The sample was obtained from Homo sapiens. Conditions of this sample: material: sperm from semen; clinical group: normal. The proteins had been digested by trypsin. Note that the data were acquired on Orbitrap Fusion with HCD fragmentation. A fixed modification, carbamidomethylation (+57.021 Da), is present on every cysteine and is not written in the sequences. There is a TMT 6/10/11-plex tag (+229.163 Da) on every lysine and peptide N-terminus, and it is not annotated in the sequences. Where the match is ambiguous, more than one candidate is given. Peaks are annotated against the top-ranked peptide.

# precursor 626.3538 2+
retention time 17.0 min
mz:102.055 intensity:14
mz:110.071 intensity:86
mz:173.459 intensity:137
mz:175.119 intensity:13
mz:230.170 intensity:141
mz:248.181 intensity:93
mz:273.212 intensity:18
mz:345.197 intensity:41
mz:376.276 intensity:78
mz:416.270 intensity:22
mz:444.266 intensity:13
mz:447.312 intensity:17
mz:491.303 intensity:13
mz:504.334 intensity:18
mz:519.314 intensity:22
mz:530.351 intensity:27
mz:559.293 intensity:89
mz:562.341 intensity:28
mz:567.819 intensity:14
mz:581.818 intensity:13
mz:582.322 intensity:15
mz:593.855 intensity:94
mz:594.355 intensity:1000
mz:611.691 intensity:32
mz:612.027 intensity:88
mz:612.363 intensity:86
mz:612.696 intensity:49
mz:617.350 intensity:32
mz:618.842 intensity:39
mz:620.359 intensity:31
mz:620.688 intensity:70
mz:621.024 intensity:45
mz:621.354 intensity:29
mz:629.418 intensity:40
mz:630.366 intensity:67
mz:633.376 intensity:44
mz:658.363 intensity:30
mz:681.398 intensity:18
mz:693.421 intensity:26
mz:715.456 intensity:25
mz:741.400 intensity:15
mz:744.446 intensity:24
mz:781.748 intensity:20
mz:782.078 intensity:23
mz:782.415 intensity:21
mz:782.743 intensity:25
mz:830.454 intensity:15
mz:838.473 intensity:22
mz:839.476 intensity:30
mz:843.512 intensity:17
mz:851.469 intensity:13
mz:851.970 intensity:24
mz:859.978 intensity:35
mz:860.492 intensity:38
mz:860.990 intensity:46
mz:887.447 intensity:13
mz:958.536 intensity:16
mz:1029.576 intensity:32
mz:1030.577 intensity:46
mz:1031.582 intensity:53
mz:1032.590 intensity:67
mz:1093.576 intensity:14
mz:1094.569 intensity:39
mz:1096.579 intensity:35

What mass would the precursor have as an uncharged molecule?
It comes to 1250.693 Da, via (m/z − 1.00728) × 2.

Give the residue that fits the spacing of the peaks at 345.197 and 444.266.
Measured gap 99.069 versus residue mass 99.068: a match to valine (V).

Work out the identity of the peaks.
376.276 (y1); 447.312 (y2); 594.355 (y3); 693.421 (y4); 345.197 (b1); 444.266 (b2); 559.293 (b3); 658.363 (b4); 530.351 (y3-CH4SO); 629.418 (y4-CH4SO); 744.446 (y5-CH4SO); 843.512 (y6-CH4SO); 741.400 (b5-CH4SO); 416.270 (a2); 630.366 (a4); 617.350 (parent-H2O(2+)); 230.170 (whole tag)

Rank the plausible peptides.
DVN[+0.9840]VM[+15.9949]AK
Match probability: 99%

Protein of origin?
Golgi-associated RAB2 interactor protein 4 (GARIN4, Q8IYT1), residues 549 to 555.

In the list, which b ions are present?
b1, b2, b3 and b4.

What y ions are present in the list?
y1, y2, y3 and y4.